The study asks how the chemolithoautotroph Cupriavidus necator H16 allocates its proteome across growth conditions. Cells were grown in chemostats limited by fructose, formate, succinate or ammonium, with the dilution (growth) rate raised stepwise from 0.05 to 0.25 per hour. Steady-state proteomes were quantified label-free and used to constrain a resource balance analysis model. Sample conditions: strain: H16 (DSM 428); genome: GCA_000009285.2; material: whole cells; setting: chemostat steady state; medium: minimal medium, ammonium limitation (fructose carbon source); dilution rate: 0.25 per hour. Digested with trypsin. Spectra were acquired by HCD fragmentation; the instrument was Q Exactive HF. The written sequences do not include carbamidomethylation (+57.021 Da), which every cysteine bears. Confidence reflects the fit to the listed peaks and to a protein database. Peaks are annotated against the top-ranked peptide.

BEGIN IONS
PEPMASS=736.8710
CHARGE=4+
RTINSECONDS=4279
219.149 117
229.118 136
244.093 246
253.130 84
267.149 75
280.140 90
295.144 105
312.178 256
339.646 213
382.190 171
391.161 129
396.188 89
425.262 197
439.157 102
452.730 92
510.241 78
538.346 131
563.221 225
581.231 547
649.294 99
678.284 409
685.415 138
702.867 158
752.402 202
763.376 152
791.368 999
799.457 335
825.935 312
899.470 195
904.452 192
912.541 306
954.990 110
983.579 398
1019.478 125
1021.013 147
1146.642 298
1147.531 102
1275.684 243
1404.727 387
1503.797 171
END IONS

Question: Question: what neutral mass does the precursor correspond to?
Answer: Result 2943.455 Da; calc: (m/z − 1.00728) × 4.

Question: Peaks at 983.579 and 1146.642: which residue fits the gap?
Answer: That is a gap of 163.063, so it matches tyrosine (Y) (residue mass 163.063).

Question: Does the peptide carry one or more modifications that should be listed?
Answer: Nope.

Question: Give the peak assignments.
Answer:
mz,ion
791.368,b8+
581.231,b6+
678.284,b7+
983.579,y8+
1404.727,y11+
799.457,y6+
825.935,y13++
912.541,y7+
1146.642,y9+
312.178,y2+
244.093,internal DQ
1275.684,y10+
563.221,b6-H2O+
339.646,b7++
752.402,y12++
425.262,y3+
899.470,y14++
904.452,b9+
1503.797,y12+
702.867,y11++
763.376,a8+
1021.013,y16++
685.415,y5+
229.118,internal LD
538.346,y4+
391.161,internal DQF
1019.478,b10+
954.990,y15-NH3++
295.144,internal FF
439.157,internal HEGD
1147.531,b11+
452.730,b9++
280.140,b3+
396.188,b8++
510.241,b10++
267.149,internal FF-CO

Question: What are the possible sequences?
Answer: AAHEGDPLLDQFFVEEYALNFLIHR - 99%

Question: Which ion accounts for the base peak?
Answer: The identity of the m/z 791.368 peak is b8+: the first 8 residues (AAHEGDPL), charge 1+.

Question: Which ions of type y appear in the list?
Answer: y2, y3, y4, y5, y6, y7, y8, y9, y10, y11, y12, y13, y14 and y16.

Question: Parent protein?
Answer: 3-hydroxyisobutyryl-CoA hydrolase (H16_A2291, Q0K9D4), residues 73 to 97.

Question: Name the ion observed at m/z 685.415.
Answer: m/z 685.415 is assigned as y5+, that is, the last 5 residues (FLIHR), charge 1+.